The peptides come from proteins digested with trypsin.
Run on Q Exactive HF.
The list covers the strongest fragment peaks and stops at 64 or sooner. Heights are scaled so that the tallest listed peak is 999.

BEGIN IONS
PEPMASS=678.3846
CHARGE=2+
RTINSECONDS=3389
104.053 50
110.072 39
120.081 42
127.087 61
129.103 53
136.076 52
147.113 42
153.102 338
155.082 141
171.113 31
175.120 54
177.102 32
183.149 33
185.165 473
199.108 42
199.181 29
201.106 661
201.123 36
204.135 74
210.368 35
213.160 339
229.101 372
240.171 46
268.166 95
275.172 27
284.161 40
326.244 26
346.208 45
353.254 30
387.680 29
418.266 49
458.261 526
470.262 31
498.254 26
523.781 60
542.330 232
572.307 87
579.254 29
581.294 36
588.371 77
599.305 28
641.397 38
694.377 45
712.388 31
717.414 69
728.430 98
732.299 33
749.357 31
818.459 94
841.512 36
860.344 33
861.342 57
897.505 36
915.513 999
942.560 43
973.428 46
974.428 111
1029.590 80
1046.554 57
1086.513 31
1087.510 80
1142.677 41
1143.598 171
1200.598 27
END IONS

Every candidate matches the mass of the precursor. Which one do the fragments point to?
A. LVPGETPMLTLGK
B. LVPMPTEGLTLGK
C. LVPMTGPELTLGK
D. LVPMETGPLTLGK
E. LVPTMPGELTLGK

Candidate B. A count of matched b and y ions gives 9 for A, 13 for B, 10 for C, 10 for D and 9 for E.

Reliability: 0.99
Fragment annotation:
915.513 → y9
201.106 → internal PM-CO
458.261 → y9^2
185.165 → a2
229.101 → internal PM
213.160 → b2
1143.598 → y11
818.459 → y8
572.307 → y11^2
588.371 → y6
204.135 → y2
717.414 → y7
523.781 → y10^2
1046.554 → y10
129.103 → y1-H2O
104.053 → imm. M
418.266 → y4
199.108 → internal PT
147.113 → y1
897.505 → y9-H2O
171.113 → internal GL
599.305 → internal PTEGLT
498.254 → internal PTEGL